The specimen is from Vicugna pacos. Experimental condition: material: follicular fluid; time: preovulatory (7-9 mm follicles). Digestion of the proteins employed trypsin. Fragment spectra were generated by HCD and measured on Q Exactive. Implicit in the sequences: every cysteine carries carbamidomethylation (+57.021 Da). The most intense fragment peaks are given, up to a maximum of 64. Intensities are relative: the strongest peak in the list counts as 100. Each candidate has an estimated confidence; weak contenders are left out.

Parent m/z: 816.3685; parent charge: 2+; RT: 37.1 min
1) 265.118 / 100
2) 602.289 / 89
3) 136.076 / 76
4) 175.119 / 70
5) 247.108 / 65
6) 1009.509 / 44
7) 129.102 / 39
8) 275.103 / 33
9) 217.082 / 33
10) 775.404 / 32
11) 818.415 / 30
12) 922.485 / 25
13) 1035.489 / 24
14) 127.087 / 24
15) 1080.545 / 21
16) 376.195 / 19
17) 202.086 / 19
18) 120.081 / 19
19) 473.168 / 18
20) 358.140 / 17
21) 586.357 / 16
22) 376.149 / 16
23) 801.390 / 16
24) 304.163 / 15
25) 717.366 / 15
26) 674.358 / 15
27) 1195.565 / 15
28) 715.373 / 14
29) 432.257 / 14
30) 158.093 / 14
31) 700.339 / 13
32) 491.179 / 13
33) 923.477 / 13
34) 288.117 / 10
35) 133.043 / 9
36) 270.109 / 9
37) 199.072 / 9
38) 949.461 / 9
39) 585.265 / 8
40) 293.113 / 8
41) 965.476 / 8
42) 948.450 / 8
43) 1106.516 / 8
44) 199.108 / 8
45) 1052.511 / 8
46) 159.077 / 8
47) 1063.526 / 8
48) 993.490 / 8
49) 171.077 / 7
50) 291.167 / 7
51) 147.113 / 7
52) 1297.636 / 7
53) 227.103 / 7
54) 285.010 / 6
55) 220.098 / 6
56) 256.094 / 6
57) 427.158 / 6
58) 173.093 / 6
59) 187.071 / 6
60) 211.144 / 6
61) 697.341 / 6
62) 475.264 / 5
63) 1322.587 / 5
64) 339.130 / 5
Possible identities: unknown